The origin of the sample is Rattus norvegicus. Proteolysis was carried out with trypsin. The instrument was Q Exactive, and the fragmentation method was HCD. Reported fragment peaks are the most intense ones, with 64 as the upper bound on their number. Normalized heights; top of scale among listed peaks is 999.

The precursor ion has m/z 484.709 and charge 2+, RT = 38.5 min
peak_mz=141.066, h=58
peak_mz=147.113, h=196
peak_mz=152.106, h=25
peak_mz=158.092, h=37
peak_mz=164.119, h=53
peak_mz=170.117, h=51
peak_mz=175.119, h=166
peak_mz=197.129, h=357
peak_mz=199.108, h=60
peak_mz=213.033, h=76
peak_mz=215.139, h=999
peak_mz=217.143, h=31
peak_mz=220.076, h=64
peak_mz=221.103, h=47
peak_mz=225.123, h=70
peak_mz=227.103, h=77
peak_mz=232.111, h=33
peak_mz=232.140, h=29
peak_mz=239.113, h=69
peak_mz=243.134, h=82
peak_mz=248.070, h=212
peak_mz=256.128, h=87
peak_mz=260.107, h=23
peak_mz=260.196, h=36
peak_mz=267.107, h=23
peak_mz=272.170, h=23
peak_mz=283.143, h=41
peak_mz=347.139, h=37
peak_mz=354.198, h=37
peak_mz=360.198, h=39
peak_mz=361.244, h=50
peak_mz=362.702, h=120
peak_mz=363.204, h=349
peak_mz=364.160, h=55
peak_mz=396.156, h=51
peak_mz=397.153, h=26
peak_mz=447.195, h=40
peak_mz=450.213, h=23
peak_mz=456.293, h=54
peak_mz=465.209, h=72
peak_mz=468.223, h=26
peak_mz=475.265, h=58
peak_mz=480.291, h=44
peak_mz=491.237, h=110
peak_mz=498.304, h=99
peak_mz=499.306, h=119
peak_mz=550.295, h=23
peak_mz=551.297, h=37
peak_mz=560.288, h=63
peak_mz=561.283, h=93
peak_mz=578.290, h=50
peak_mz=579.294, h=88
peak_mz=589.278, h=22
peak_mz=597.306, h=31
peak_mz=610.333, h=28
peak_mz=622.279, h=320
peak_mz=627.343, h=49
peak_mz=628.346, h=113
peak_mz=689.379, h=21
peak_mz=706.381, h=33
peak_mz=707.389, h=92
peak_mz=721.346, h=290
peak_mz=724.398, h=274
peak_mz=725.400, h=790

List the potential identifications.
SC(cam)VMMQGR
ID confidence: 0.99

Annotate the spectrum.
158.092 [y1-NH3]; 175.119 [y1]; 220.076 [a2]; 232.140 [y2]; 248.070 [b2]; 347.139 [b3]; 360.198 [y3]; 491.237 [y4]; 622.279 [y5]; 721.346 [y6]

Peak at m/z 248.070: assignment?
That's b2 at m/z 248.070, in other words the first 2 residues (SC), charge 1+.